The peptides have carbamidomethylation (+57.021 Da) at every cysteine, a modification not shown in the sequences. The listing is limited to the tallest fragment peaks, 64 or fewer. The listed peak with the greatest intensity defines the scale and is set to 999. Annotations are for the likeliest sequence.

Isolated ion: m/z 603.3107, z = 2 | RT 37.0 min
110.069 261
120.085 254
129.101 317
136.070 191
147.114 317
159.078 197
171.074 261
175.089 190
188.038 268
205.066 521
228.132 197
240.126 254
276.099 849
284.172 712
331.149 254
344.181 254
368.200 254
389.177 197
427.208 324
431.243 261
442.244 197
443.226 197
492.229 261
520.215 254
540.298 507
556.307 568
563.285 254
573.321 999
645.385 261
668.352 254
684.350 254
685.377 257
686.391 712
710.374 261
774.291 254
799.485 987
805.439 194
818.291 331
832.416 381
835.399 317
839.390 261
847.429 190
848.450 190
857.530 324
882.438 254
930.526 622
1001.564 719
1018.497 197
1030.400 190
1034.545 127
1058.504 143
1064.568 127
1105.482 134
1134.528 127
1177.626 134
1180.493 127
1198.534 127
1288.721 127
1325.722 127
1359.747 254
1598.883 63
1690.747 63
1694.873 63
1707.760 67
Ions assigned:
| m/z | ion |
|---|---|
| 147.114 | y1 +K |
| 284.172 | y2 +H |
| 431.243 | y3 +F |
| 573.321 | y5 +AA |
| 686.391 | y6 +I |
| 799.485 | y7 +L |
| 930.526 | y8 +M |
| 1001.564 | y9 +A |
| 205.066 | b2 +GM(ox) |
| 276.099 | b3 +A |
| 129.101 | y1-H2O |
| 427.208 | internal-AAFH |
| 110.069 | imm(H) |
Rank 1: GM(ox)AMLIAAFHK
ID confidence: 99%
Modified residues: oxidation on M2 | Molecular formula: C54H88N14O13S2 | Intensity explained: 40%

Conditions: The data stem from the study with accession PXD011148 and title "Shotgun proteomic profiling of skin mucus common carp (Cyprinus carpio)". This sample is of Cyprinus carpio origin. The study examines how common carp skin mucus proteins change after exposure to the ciliate parasite Ichthyophthirius multifiliis. Fish were exposed by cohabitation with naturally infected gourami, and their skin mucus was sampled at 1 and 9 days post-exposure, alongside non-exposed controls (3 fish per group). Experimental condition: material: skin mucus; treatment: non-exposed control; group: non-exposed control. The protease used was trypsin. Instrument of acquisition: TripleTOF 5600.